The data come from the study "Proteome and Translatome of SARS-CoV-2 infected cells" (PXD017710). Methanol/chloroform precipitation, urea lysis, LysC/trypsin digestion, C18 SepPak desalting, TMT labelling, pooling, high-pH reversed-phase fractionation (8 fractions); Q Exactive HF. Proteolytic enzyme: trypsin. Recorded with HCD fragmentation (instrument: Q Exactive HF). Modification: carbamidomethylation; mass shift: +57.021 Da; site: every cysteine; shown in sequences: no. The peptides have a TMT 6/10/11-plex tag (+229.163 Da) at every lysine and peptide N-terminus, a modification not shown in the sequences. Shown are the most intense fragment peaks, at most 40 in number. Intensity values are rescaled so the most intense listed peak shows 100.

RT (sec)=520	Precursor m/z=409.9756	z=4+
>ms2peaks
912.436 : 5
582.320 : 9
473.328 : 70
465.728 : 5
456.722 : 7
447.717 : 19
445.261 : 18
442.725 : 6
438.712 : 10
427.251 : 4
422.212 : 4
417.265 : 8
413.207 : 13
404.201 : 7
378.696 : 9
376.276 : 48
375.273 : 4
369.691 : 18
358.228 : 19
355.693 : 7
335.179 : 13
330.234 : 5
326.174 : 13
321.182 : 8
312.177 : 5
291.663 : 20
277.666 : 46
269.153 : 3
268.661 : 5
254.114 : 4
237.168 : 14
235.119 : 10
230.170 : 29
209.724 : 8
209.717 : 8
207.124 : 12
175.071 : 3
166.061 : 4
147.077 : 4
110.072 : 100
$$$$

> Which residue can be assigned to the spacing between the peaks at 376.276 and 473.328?
The spacing comes out at 97.052. That corresponds to proline (P), residue mass 97.053.

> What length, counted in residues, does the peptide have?
The peptide has 11 residues.

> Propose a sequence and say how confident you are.
QSHSSSSPHPK (0.99)

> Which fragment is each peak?
110.072 [imm(H)], 147.077 [int(SS-CO)], 175.071 [int(SS)], 207.124 [int(PH-CO)], 230.170 [tag ion], 235.119 [int(PH)], 237.168 [y(2)++], 291.663 [b(3)++], 326.174 [b(4)-H2O++], 330.234 [a(1)], 335.179 [b(4)++], 358.228 [b(1)], 369.691 [b(5)-H2O++], 376.276 [y(1)], 378.696 [b(5)++], 413.207 [b(6)-H2O++], 417.265 [a(2)], 422.212 [b(6)++], 427.251 [b(2)-H2O], 445.261 [b(2)], 456.722 [b(7)-H2O++], 465.728 [b(7)++], 473.328 [y(2)], 582.320 [b(3)], 912.436 [b(7)-H2O]

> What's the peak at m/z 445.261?
m/z 445.261 is assigned as b(2), that is, the first 2 residues (QS), charge 1+.

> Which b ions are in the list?
b1, b2, b3, b4, b5, b6 and b7.

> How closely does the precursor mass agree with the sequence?
Calculated m/z: 409.9756; error: -0.1 ppm.

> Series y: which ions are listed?
y1 and y2.